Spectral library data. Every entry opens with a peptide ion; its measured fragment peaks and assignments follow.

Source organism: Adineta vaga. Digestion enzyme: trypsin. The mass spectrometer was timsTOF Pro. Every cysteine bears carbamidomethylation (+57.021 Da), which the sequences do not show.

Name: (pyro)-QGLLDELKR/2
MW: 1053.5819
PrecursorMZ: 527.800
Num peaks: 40
281.163 25
303.205 19
303.215 37 y2
367.234 38 a4
395.227 39 b4
416.299 86 y3
442.275 19
464.249 19
509.262 93
511.299 20
545.341 280 y4
625.334 36
637.329 23
638.288 25
638.316 27
642.357 90 y5-H2O
642.392 36
643.346 42 y5-NH3
659.324 27
660.369 961 y5
670.354 33
677.356 20
683.302 37
738.405 20
751.393 20
755.445 36 y6-H2O
756.414 27
759.439 52
773.454 385 y6
796.392 18
872.520 38
879.505 23
885.529 21
886.536 64 y7
937.523 20
943.554 40 y8
1036.589 126
1053.601 999
1056.515 45
1339.708 61
How sure: 0.99

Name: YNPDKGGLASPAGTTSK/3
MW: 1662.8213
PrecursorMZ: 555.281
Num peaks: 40
233.090 48
261.087 77 b2-NH3
278.115 55 b2
327.122 45
491.201 41
493.266 40 y5
493.282 45
498.594 69
501.283 47
502.158 61
531.859 64
534.861 44
562.723 42
564.304 124 y6
568.309 95 int(PDKGGL)
587.825 123 y13++
611.801 66
613.280 48
639.337 150
661.352 922 y7
676.352 41
682.351 56
693.865 999 y15++
725.366 42
726.363 62
726.383 328
742.364 57 y16-NH3++
748.384 406 y8
750.868 40
753.392 118
819.422 74 y9
845.428 117 b8
898.430 102 b9-H2O
988.469 41
989.519 194 y11
1003.479 40 b10
1046.543 120 y12
1368.721 204 y15-H2O
1500.772 209 y16
1645.813 101
How sure: 0.99